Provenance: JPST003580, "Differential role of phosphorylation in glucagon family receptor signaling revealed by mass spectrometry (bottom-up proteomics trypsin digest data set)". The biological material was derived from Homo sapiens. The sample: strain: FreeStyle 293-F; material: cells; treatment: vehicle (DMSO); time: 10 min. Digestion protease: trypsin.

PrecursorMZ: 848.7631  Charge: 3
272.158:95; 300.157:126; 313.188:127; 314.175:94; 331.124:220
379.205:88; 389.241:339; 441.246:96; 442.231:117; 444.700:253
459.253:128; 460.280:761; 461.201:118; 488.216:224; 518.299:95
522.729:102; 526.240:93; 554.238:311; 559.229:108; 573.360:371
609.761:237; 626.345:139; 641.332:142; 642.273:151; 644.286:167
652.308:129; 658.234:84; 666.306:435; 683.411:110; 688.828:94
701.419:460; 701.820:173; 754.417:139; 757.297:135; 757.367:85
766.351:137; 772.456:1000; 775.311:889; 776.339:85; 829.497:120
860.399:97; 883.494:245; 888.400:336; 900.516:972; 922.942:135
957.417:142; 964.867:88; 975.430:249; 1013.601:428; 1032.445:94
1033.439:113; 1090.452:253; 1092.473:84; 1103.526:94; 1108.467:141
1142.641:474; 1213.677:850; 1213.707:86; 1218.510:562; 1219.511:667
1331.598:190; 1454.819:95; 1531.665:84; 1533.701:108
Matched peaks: 389.241 y(3) +ELK, 460.280 y(4) +A, 573.360 y(5) +I, 701.419 y(6) +Q, 772.456 y(7) +A, 900.516 y(8) +Q, 1013.601 y(9) +L, 1142.641 y(10) +E, 1213.677 y(11) +A, 1454.819 y(13) +QI, 300.157 b(2) +LE[Carbamidomethyl], 775.311 b(7), 888.400 b(8) +L, 975.430 b(9) +S, 1090.452 b(10) +D, 1218.510 b(11) +Q, 1331.598 b(12) +I, 1531.665 b(14) +AE, 683.411 y(6)-18, 883.494 y(8)-17, 642.273 b(6)-18, 757.297 b(7)-18, 957.417 b(9)-18, 272.158 a(2), 860.399 a(8), 313.188 int. QIA, 331.124 int. SDQ, 441.246 int. LQAQ, 442.231 int. QIAE, 1219.511 b(11) isotope
Peptide: LE[Carbamidomethyl]GDSTDLSDQIAELQAQIAELK
Confidence: 50%
Next best: LEGD[Carbamidomethyl]STDLSDQIAELQAQIAELK (prob. 15%); [Carbamidomethyl]-LEGDSTDLSDQIAELQAQIAELK (prob. 5%); something else (prob. 30%)
Observed mass: 2543.267 Da